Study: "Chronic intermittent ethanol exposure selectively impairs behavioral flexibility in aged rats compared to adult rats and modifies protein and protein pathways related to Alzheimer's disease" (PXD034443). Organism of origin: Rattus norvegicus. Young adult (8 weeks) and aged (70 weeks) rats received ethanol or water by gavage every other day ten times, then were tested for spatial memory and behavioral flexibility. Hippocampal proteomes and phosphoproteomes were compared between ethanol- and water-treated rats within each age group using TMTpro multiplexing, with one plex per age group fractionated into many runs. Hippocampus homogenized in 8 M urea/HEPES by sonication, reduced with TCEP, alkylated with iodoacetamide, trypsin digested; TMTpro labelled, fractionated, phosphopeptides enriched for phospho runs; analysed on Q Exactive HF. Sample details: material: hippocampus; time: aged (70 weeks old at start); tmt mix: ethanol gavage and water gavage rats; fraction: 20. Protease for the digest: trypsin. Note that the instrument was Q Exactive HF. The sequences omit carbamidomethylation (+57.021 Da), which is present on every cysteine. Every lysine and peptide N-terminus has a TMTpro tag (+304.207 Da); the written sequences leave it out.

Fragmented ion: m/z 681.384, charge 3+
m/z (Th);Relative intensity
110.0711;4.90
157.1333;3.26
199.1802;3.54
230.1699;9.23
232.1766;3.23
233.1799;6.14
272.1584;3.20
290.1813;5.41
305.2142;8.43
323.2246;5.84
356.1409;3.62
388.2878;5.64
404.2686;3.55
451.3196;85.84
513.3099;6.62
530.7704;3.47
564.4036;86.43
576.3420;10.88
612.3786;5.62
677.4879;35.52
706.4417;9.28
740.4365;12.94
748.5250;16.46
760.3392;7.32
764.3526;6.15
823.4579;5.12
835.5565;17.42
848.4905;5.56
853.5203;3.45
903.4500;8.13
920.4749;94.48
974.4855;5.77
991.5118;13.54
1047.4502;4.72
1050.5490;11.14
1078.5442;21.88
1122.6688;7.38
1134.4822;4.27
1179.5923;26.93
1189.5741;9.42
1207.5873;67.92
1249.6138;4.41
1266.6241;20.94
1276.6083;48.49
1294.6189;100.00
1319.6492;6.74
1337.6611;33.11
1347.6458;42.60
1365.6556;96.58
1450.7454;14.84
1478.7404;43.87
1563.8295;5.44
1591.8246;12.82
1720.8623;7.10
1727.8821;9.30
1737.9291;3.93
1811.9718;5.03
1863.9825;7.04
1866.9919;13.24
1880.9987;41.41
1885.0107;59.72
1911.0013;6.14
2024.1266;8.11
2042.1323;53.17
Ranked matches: {"RDTAGDASESALLK": "99%"}
Modifications: only the fixed ones
Theoretical neutral mass: 2041.1301 Da
Cleavages seen: 9 of 13
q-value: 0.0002
Protein match: Sodium/potassium-transporting ATPase subunit alpha-2 (Atp1a2, P06686)
Fragment ions:
- 272.1584: int(SAL)
- 305.2142: intact tag
- 451.3196: y1
- 530.7704: b8-H2O++
- 564.4036: y2
- 576.3420: b2
- 677.4879: y3
- 748.5250: y4
- 835.5565: y5
- 903.4500: b6-NH3
- 920.4749: b6
- 974.4855: b7-NH3
- 991.5118: b7
- 1050.5490: a8
- 1078.5442: b8
- 1122.6688: y8
- 1179.5923: a9
- 1189.5741: b9-H2O
- 1207.5873: b9
- 1266.6241: a10
- 1276.6083: b10-H2O
- 1294.6189: b10
- 1337.6611: a11
- 1347.6458: b11-H2O
- 1365.6556: b11
- 1450.7454: a12
- 1478.7404: b12
- 1563.8295: y13-H2O
- 1591.8246: b13
- 2042.1323: prec